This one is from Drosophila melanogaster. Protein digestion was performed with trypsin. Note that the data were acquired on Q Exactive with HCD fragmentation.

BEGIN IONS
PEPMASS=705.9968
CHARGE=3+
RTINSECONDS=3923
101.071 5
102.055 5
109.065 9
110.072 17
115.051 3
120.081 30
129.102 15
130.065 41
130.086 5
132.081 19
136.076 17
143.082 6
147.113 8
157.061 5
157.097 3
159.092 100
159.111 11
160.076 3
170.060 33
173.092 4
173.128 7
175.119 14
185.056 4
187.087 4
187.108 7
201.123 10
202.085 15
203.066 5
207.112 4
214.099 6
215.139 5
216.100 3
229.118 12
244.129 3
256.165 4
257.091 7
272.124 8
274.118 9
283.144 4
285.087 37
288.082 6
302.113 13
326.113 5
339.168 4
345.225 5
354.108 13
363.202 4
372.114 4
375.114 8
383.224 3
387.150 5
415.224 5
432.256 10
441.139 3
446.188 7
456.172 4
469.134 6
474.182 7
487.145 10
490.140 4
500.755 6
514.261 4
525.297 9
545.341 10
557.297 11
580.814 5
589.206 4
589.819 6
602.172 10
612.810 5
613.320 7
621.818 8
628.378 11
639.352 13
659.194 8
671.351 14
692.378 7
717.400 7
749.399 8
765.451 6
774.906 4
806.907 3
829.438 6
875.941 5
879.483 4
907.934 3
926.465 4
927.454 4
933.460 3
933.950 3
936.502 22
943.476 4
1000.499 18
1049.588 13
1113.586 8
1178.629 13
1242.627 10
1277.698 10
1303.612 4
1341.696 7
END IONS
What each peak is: 102.055 immonium E, 110.072 immonium H, 159.092 immonium W, 175.119 y1, 256.165 int. GVV, 272.124 int. DGV, 274.118 a2, 288.082 int. DDG, 302.113 b2, 345.225 y3, 375.114 int. SDDG, 383.224 y7-CH4SO++, 387.150 int. DDGV, 415.224 y7++, 432.256 y4, 500.755 y9++, 525.297 y10-CH4SO++, 545.341 y5, 557.297 y10++, 589.819 y11-CH4SO++, 612.810 y11-H2O++, 621.818 y11++, 628.378 y6-CH4SO, 639.352 y12-CH4SO++, 671.351 y12++, 692.378 y6, 717.400 y14-CH4SO++, 749.399 y14++, 774.906 y15-CH4SO++, 806.907 y15++, 829.438 y7, 875.941 y17-CH4SO++, 879.483 y8-CH4SO, 907.934 y17++, 936.502 y9-CH4SO, 943.476 y8, 1000.499 y9, 1049.588 y10-CH4SO, 1113.586 y10, 1178.629 y11-CH4SO, 1242.627 y11, 1277.698 y12-CH4SO, 1341.696 y12
Likeliest peptide: WDSDDGVVELGNHM[Oxidation]LSGLR
Match confidence: very high
Modifications: oxidation on M14; Molecular formula: C89H138N26O32S; Theoretical neutral mass: 2114.9691 Da; Mass error: -0.3 ppm; Intensity explained: 49%; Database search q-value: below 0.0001; Observed mass: 2114.969 Da